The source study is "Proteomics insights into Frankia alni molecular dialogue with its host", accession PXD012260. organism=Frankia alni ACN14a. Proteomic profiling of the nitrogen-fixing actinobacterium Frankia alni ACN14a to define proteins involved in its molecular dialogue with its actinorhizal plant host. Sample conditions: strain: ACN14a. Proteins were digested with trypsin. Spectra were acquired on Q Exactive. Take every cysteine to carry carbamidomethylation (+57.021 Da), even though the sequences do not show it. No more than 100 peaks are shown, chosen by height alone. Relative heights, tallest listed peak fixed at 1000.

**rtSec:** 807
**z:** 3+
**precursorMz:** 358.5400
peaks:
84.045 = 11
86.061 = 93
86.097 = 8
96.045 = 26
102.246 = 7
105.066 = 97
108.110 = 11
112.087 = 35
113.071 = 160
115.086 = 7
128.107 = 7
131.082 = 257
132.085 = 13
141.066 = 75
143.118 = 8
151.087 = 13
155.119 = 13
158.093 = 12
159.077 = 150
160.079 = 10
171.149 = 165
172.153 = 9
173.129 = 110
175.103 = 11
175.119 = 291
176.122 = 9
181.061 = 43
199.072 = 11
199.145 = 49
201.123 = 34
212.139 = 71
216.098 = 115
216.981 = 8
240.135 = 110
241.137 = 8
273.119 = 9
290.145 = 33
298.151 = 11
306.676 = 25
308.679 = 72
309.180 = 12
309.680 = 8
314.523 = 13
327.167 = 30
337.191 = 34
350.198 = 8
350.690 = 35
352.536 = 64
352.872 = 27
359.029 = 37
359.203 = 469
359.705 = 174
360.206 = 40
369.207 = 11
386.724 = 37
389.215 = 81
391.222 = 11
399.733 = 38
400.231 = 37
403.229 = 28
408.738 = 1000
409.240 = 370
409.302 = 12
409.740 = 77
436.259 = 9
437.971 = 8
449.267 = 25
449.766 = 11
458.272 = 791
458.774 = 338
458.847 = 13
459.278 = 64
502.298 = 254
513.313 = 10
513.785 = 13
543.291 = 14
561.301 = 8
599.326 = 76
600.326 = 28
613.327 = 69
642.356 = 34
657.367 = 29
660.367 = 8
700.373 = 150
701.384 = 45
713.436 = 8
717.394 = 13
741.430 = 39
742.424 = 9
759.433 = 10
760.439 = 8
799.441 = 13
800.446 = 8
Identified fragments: {"175.119": "y1", "403.229": "y3", "308.679": "y5^2", "717.394": "y6", "408.738": "y7^2", "458.272": "y8^2", "159.077": "b2", "158.093": "y1-NH3", "599.326": "y5-NH3", "700.373": "y6-NH3", "350.198": "y6-H2O^2", "350.690": "y6-NH3^2", "799.441": "y7-NH3", "399.733": "y7-H2O^2", "449.267": "y8-H2O^2", "141.066": "b2-H2O", "240.135": "b3-H2O", "131.082": "a2", "352.536": "parent-H2O^3", "171.149": "internal VV-CO", "173.129": "internal TV-CO", "199.145": "internal VV", "201.123": "internal TV", "84.045": "imm(E-H2O)", "112.087": "imm(R-NH3)", "132.085": "a2 M+1", "160.079": "b2 M+1", "172.153": "internal VV-CO M+1", "176.122": "y1 M+1", "241.137": "b3-H2O M+1", "309.180": "y5^2 M+1", "309.680": "y5^2 M+2", "352.872": "parent-H2O^3 M+1", "400.231": "y7-H2O^2 M+1", "409.240": "y7^2 M+1", "409.740": "y7^2 M+2", "449.766": "y8-H2O^2 M+1", "458.774": "y8^2 M+1", "459.278": "y8^2 M+2", "600.326": "y5-NH3 M+1", "800.446": "y7-NH3 M+1"}
Possible identities:
* GTVVTGRVER, probability 99%
Modifications: none | Elemental formula: C44H80N16O15 | Theoretical neutral mass: 1072.5989 Da | Matched intensity: 67% | Bond coverage: 6 of 9 | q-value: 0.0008 | Protein match: Elongation factor Tu (tuf, Q0RRS3) | Location: 227-236 | Protein's organism: Frankia alni | Order not shown by the fragments: G1-T2, G6-R7, V8-E9